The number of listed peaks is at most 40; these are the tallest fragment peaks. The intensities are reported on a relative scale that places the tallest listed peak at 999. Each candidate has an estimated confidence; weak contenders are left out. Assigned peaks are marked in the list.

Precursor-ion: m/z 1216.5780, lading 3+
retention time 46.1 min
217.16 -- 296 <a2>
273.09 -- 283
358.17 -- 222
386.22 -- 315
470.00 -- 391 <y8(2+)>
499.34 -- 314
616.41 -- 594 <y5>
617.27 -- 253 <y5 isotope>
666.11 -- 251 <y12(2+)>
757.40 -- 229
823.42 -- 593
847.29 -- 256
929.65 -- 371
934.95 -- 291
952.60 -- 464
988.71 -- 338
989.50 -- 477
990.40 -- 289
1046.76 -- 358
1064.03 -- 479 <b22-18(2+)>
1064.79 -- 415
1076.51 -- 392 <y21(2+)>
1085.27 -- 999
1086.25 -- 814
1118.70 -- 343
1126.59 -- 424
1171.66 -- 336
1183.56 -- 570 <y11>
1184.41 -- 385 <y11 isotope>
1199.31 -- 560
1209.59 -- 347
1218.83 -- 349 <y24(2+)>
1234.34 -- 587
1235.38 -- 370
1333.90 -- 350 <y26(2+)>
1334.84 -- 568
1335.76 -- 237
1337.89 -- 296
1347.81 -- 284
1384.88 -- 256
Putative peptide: IMSAESSSSTETSVVSSSSVSNATFSGTPPQPTSRR picked at isotope +1
Confidence: long shot
Precursor neutral mass: 3646.712 Da (M+1 peak)

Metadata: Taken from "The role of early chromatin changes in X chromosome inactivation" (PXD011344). Sample: Mus musculus. The sample: strain: TX1072 female embryonic stem cell line or derived clone; material: embryonic stem cell nuclear extract; extract: anti-FLAG immunoprecipitation, on-bead digest. Proteolytic enzyme: trypsin. MS2 spectra: HCD, acquired on Orbitrap Fusion. Fragment tolerance: 0.5 m/z.